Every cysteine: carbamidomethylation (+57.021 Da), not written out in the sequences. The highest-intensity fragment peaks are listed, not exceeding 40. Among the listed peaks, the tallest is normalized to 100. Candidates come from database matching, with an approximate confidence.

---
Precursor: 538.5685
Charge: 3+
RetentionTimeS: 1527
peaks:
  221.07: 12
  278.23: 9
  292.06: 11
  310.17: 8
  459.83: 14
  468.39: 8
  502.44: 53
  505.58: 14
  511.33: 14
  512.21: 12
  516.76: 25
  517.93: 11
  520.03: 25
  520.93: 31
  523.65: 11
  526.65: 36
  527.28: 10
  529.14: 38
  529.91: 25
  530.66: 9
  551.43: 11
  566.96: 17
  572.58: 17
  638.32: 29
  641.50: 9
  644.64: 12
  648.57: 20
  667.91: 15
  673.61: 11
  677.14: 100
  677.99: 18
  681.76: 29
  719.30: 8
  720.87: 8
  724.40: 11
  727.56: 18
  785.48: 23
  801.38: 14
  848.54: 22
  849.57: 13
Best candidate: CTGYSMLGEM[Oxidation]GVHR (confidence 65%); or CTGYSM[Oxidation]LGEMGVHR (confidence 35%)
Labelled peaks (best match): 468.39 y4 | 523.65 y9^2 | 566.96 y10^2 | 648.57 y11^2 | 677.14 y12^2 | 727.56 y13^2 | 801.38 y7

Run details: Sample conditions: organism: Thraustochytrium sp; strain: ATCC 26185; material: cells; treatment: NaCl 0 g/L. The peptides result from digestion with trypsin. Which fragmentation method? CID. The fragment scans are low resolution (about ±0.5 m/z).